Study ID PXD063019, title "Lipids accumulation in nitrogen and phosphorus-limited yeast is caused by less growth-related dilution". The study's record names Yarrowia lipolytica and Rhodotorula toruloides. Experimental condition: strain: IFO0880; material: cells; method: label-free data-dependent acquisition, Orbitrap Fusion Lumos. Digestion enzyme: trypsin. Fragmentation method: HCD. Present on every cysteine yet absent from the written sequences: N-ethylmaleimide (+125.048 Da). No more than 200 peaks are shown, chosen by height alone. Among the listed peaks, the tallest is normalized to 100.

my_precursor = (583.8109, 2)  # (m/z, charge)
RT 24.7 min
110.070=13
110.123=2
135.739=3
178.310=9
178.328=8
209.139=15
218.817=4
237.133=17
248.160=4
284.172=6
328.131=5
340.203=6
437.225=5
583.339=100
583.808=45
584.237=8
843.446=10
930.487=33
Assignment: HVSPAGAAVETK, probability 90%
PTMs: none; Molecular formula: C50H83N15O17; Precursor mass error: -1.6 ppm; Intensity explained: 47%; Cleavages seen: 3 of 11; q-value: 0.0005; Residues whose order the peaks leave open: H1-V2, P4-E10, T11-K12
Fragment assignments:
immonium H 110.07
a2 209.14
b2 237.13
y2 248.16
p 2+ 583.81
y9 843.45
y10 930.49